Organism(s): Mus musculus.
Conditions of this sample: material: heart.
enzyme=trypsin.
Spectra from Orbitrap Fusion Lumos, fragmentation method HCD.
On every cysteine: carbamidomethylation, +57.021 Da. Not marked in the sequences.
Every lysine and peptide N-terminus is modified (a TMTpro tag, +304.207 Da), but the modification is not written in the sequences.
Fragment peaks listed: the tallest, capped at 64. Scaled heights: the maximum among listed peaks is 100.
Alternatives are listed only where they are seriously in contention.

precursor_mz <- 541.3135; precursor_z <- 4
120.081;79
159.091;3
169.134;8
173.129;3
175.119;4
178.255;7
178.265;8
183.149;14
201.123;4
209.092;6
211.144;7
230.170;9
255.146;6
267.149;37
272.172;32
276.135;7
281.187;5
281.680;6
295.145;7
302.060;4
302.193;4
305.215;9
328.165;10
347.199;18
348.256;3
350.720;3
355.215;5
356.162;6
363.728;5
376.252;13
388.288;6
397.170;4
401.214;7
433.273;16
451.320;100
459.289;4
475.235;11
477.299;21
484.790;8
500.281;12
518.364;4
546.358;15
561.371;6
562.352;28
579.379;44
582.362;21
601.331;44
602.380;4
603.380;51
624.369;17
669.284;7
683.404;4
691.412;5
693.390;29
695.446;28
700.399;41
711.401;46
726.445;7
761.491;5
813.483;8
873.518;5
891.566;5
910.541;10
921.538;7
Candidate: AGIGPPSDASNPVLMK
Match confidence: probable
Modifications: only the fixed ones
Chemical formula: C83[13C]14H162N20[15N]4O28S
Matched intensity: 28%
Cleavages seen: 8 of 15
Protein: Titin (Ttn, A2ASS6)
Residues: 22441-22456
Peak identities: 305.215 tag ion, 348.256 a1, 376.252 b1, 397.170 internal PPSD, 433.273 b2, 451.320 y1, 518.364 a3, 546.358 b3, 582.362 y2, 603.380 b4, 695.446 y3, 891.566 y5